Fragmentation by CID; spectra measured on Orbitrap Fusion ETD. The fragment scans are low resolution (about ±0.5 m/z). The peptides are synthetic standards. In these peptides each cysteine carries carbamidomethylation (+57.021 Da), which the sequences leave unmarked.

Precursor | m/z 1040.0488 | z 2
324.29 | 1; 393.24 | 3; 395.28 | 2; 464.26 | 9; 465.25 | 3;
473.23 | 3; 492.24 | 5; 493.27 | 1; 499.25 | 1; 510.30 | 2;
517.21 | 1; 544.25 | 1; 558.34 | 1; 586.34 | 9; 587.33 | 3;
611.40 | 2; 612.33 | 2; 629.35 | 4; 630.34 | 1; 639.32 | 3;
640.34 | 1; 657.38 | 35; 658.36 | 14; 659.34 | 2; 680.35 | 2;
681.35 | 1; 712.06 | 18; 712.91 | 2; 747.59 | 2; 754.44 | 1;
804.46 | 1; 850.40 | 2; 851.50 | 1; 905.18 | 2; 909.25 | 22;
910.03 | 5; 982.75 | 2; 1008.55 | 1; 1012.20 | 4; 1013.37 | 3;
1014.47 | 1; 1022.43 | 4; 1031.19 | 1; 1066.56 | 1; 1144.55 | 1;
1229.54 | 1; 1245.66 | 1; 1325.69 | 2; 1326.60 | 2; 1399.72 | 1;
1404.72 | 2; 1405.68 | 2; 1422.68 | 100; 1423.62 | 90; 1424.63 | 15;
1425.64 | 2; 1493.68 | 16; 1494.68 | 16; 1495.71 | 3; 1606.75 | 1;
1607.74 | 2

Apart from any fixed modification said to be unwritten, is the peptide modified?
No reportable modification.

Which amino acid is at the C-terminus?
Lysine (K).

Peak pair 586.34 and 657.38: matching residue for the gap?
The separation is 71.04, consistent with alanine (A) at residue mass 71.04.

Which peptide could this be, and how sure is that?
DFPLLAPPTNYGLYEQLK (0.99)

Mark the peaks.
y12 (1422.68) | y12 13C (1423.62) | b6 (657.38) | y16++ (909.25) | y12++ (712.06) | y13 13C (1494.68) | y13 (1493.68) | b6 13C (658.36) | b5 (586.34) | a6 (629.35) | b6-H2O (639.32) | b5 13C (587.33) | b4 (473.23) | y11 (1325.69) | y12-NH3 (1405.68) | y7 (850.40) | y11 13C (1326.60) | y5 (680.35) | b6-H2O 13C (640.34) | b13 (1399.72) | b10 (1066.56)

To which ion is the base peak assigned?
At m/z 1422.68: y12, corresponding to the last 12 residues (PPTNYGLYEQLK), charge 1+.

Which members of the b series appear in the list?
b4, b5, b6, b10 and b13.

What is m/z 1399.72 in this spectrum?
m/z 1399.72 is due to b13, that is, the first 13 residues (DFPLLAPPTNYGL), charge 1+.

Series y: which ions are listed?
y5, y7, y11, y12, y13 and y16.